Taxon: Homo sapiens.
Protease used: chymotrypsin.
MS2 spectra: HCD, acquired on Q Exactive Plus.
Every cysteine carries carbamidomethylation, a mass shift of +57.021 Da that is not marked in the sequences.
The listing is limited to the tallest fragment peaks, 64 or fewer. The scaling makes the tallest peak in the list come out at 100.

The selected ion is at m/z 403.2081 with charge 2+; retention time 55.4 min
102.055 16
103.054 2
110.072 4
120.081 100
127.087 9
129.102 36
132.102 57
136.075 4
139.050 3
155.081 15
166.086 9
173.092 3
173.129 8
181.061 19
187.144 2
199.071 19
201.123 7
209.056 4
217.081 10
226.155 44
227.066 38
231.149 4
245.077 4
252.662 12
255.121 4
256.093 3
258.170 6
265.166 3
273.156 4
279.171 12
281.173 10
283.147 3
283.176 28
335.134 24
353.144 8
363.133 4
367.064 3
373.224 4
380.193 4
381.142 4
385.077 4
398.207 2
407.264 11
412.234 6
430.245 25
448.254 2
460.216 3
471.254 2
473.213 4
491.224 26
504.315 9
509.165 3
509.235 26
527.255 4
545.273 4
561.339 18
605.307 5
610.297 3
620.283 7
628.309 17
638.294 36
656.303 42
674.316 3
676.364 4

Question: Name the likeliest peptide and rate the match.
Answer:
  EDGPKFL [99%]

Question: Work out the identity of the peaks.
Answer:
m/z 102.055: a1
m/z 120.081: immonium F
m/z 127.087: int GP-CO
m/z 132.102: y1
m/z 155.081: int GP
m/z 217.081: a2
m/z 226.155: int PK
m/z 227.066: b2-H2O
m/z 245.077: b2
m/z 252.662: y4^2
m/z 255.121: b5-H2O^2
m/z 279.171: y2
m/z 281.173: y5^2
m/z 283.176: int GPK
m/z 373.224: int PKF
m/z 381.142: b4-H2O
m/z 407.264: y3
m/z 430.245: int GPKF
m/z 504.315: y4
m/z 509.235: b5-H2O
m/z 561.339: y5
m/z 656.303: b6-H2O
m/z 674.316: b6
m/z 676.364: y6